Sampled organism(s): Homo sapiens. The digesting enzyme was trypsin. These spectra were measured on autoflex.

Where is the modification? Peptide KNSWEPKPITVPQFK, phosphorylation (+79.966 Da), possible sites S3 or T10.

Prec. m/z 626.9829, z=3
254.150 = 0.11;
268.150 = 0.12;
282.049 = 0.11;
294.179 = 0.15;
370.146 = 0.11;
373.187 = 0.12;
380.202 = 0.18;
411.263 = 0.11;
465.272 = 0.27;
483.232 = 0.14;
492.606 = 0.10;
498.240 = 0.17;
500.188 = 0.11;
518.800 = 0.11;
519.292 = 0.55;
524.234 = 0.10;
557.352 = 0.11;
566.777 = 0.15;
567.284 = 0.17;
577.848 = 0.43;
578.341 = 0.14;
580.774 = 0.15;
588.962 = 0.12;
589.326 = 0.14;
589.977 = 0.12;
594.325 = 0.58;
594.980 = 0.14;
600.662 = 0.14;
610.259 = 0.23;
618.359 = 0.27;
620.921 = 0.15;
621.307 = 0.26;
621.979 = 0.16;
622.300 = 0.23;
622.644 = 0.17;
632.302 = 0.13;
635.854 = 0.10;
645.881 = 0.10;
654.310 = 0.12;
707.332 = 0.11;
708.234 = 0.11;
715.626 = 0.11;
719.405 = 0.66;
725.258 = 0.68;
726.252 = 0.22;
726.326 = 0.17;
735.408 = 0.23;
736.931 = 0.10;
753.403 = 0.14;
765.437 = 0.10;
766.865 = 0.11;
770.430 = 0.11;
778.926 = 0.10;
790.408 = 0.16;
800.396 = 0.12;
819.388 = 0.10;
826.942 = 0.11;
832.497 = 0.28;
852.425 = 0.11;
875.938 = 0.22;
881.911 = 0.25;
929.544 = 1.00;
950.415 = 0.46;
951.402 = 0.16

KNS[Phospho]WEPKPITVPQFK, with S3 as the site. There is a fit between y6 at 719.405, b5 at 725.258 and y8 at 929.544 and S3, and none between y6 at 719.405, b5 at 725.258 and y8 at 929.544 and T10.

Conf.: 99%
Ions assigned:
ion	m/z
internal NS[Phospho]	282.049
y2	294.179
internal PQF	373.187
y8^2+	465.272
b4-98	498.240
y4	519.292
b8^2+	524.234
y10^2+	577.848
b9^2+	580.774
precursor-98^3+	594.325
y5	618.359
precursor-17^3+	621.307
b10-18^2+	622.300
b5-17	708.234
y6	719.405
b5	725.258
y12^2+	735.408
y14-98^2+	826.942
y7	832.497
b7-98	852.425
y14^2+	875.938
y8	929.544
b7	950.415